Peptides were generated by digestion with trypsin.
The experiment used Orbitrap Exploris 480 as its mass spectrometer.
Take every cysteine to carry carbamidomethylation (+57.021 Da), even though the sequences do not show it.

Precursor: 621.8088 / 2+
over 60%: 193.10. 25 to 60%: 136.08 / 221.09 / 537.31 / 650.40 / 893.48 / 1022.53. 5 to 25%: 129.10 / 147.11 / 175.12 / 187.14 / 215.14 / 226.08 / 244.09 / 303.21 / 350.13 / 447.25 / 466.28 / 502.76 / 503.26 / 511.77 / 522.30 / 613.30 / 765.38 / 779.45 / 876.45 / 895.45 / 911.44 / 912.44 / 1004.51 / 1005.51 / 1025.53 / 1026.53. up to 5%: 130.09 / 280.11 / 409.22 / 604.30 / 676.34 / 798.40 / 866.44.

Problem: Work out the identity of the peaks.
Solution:
y1 +K	147.11
y2 +R	303.21
y3 +Y	466.28
y4 +A	537.31
y5 +L	650.40
y6 +E	779.45
y7 +N	893.48
y7++	447.25
y8 +E	1022.53
y8++	511.77
b2 +GY	221.09
b3 +E	350.13
y1-H2O	129.10
y1-NH3	130.09
y8-NH3	1005.51
y8-H2O++	502.76
y8-NH3++	503.26
a2	193.10
precursor-NH3++	613.30
int. EN-H2O	226.08
int. EN	244.09
imm(Y)	136.08

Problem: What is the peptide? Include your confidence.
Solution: GYENELAYRK (prob. 99%)

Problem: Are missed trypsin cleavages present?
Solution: Yes: after R9 (1 in all).